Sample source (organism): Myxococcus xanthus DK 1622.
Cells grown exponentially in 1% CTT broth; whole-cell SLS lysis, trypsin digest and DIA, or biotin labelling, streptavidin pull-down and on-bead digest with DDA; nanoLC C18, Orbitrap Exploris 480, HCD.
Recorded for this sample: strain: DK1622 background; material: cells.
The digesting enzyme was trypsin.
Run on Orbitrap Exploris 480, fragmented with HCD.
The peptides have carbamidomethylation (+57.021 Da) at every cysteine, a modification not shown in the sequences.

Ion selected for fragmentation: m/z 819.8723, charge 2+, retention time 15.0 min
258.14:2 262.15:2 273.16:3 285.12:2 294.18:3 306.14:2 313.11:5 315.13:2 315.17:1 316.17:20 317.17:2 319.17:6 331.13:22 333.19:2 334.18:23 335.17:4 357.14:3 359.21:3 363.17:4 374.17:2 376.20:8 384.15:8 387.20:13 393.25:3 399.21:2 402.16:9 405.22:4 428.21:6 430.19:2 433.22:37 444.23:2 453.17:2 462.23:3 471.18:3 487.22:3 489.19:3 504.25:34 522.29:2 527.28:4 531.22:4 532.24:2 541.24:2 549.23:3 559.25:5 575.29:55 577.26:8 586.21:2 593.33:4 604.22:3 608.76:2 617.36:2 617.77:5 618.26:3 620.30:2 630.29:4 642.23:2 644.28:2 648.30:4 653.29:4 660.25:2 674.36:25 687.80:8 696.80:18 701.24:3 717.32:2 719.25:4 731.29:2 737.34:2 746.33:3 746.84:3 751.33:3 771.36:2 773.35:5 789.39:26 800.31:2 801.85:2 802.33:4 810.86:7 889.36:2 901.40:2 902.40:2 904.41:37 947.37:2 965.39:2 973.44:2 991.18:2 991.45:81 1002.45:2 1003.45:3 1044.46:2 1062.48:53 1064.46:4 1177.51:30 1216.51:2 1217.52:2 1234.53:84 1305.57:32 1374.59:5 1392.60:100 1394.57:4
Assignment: FVSAGDASDDVAAGGGSR
How sure: 99%
Runners-up: none
Modified residues: none | Formula: C66H103N21O28 | Precursor error: +1.2 ppm | Explained intensity: 83% | Cleavages seen: 15 of 17 | From protein: FHA domain/tetratricopeptide repeat protein (MXAN_5591, Q1D0U3) | Taxon: Myxococcus xanthus | Neutral mass: 1637.730 Da | Order not fixed by the main ion series: F1-V2, S17-R18
Explained peaks: 258.14 is internal-VSA | 262.15 is y2 | 315.17 is internal-VSAG | 316.17 is b3-H2O | 319.17 is y3 | 331.13 is internal-SAGD | 334.18 is b3 | 376.20 is y4 | 387.20 is b4-H2O | 405.22 is b4 | 433.22 is y5 | 444.23 is b5-H2O | 462.23 is b5 | 504.25 is y6 | 559.25 is b6-H2O | 575.29 is y7 | 577.26 is b6 | 608.76 is y14-H2O++ | 617.77 is y14++ | 620.30 is a7 | 630.29 is b7-H2O | 644.28 is y15-H2O++ | 648.30 is b7 | 653.29 is y15++ | 674.36 is y8 | 687.80 is y16-H2O++ | 696.80 is y16++ | 717.32 is b8-H2O | 737.34 is y17-H2O++ | 789.39 is y9 | 810.86 is parent-H2O++ | 904.41 is y10 | 947.37 is b10-H2O | 965.39 is b10 | 973.44 is y11-H2O | 991.45 is y11 | 1062.48 is y12 | 1064.46 is b11 | 1177.51 is y13 | 1216.51 is y14-H2O | 1217.52 is y14-H2O isotope | 1234.53 is y14 | 1305.57 is y15 | 1374.59 is y16-H2O | 1392.60 is y16